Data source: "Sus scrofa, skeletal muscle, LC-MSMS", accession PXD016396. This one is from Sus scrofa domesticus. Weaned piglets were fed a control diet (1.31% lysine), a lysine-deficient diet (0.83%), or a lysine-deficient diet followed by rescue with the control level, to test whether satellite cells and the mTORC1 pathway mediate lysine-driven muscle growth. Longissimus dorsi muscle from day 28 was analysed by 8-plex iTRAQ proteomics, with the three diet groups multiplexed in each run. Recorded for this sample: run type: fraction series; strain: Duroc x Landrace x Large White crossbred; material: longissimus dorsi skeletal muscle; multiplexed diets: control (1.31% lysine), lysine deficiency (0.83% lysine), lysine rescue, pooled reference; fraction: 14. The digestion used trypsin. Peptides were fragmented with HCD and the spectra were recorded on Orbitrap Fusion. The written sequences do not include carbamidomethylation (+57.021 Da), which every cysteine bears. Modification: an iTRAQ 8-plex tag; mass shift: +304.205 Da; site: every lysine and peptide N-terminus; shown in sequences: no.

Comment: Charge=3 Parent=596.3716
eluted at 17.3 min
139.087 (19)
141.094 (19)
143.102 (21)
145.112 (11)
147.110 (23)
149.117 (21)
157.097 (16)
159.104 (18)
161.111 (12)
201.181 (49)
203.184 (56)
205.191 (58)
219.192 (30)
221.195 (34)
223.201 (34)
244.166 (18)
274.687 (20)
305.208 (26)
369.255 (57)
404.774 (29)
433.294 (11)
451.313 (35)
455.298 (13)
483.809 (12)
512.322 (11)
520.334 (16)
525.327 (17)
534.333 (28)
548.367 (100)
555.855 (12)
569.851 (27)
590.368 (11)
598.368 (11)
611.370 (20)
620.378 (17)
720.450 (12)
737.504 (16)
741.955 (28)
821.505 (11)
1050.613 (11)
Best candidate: KATGTATPK
Confidence: near certain, 99%
Modifications: only the fixed ones | Share of listed intensity explained: 47% | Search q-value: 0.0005 | Neutral mass: 1786.093 Da
Peak annotations: {"548.367": "y2", "369.255": "b1^2", "451.313": "y1", "404.774": "b2^2", "534.333": "b5^2", "569.851": "b6^2", "305.208": "cleaved tag", "274.687": "y2^2", "611.370": "b7-H2O^2", "620.378": "b7^2", "525.327": "b5-H2O^2", "737.504": "b1", "455.298": "b3^2", "483.809": "b4^2", "720.450": "y4", "590.368": "precursor-H2O^3", "821.505": "y5", "1050.613": "y8"}